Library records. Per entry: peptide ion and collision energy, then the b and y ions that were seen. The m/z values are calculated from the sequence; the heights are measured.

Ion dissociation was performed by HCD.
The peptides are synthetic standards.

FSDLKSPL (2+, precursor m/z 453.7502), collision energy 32
132.102	2	y1
229.155	100	y2
235.108	48	b2
316.187	55	y3
350.135	32	b3
380.216	1	y7++
388.203	4	b7++
463.219	6	b4
557.366	26	y5
591.314	4	b5
672.393	28	y6
678.346	24	b6
759.425	34	y7
775.398	2	b7

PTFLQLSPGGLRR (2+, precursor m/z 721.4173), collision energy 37
175.119	100	y1
199.108	48	b2
346.176	50	b3
459.260	25	b4
587.319	24	b5
622.367	26	y11++
655.400	34	y6
672.891	8	y12++
742.432	33	y7
855.516	25	y8
983.574	24	y9

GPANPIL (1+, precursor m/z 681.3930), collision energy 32
155.081	25	b2
226.119	28	b3
245.186	12	y2
340.162	94	b4
342.239	100	y3
437.214	21	b5
456.282	11	y4
550.298	24	b6